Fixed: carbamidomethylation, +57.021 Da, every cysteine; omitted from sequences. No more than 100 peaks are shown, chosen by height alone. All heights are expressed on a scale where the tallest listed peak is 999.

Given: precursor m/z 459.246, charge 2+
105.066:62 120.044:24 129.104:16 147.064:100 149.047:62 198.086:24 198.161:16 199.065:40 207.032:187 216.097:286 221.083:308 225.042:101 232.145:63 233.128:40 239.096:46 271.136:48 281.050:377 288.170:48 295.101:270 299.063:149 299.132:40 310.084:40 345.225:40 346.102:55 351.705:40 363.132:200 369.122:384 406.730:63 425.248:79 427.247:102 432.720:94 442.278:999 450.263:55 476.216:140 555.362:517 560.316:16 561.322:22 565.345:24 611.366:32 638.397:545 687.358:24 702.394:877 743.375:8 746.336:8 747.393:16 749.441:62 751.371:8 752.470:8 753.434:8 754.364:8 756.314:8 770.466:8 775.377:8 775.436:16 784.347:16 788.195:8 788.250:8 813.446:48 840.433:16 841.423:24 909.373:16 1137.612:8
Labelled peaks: y(2)+ +GR = 232.145, y(3)+ +L = 345.225, y(4)+ +P = 442.278, y(5)+ +L = 555.362, y(6)+ +M(+15.99) = 702.394, y(6)++ = 351.705, b(2)+ +SQ = 216.097, b(3)+ +M(+15.99) = 363.132, b(4)+ +L = 476.216, b(7)+ +PLG = 743.375, y(4)-NH3+ = 425.248, y(6)-CH4SO+ = 638.397, y(7)-NH3+ = 813.446, b(2)-H2O+ = 198.086, b(3)-NH3+ = 346.102, precursor-CH4SO++ = 427.247
ID: SQM(+15.99)LPLGR [confident, 99%]
PTMs: oxidation on M3; Calculated monoisotopic mass: 916.4800 Da; Cleavages seen: 6 of 7; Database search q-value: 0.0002; Precursor neutral mass: 916.477 Da; Stretches of unproven order: S1-Q2

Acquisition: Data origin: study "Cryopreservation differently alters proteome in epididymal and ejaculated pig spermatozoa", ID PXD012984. The analysed material came from Sus scrofa domesticus. Proteolytic enzyme: trypsin. The instrument used was TripleTOF 5600.